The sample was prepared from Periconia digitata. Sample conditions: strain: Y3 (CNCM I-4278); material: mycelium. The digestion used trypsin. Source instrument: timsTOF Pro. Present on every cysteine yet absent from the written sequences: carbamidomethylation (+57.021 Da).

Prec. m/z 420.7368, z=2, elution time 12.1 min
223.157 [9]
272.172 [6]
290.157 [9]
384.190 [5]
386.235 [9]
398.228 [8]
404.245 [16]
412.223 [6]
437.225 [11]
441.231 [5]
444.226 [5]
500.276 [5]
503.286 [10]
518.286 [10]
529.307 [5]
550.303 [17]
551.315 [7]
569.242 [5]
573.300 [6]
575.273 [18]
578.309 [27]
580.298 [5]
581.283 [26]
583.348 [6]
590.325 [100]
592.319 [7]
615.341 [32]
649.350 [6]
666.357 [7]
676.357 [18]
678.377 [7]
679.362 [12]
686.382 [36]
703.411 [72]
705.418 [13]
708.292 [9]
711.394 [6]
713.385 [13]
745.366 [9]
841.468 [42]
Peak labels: 404.245 = y4 | 590.325 = y5 +W | 703.411 = y6 +I | 437.225 = b3 +HIW | 550.303 = b4 +L | 386.235 = y4-H2O | 573.300 = y5-NH3 | 686.382 = y6-NH3 | 676.357 = b6-H2O | 223.157 = a2 | 412.223 = precursor-NH3^2
Match: HIWLSGK
Confidence: 90%
Calculated monoisotopic mass: 839.4654 Da | Precursor error: -7.5 ppm | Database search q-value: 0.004 | Protein's organism: Periconia digitata | Measured neutral mass: 839.459 Da | Order not shown by the fragments: S5-K7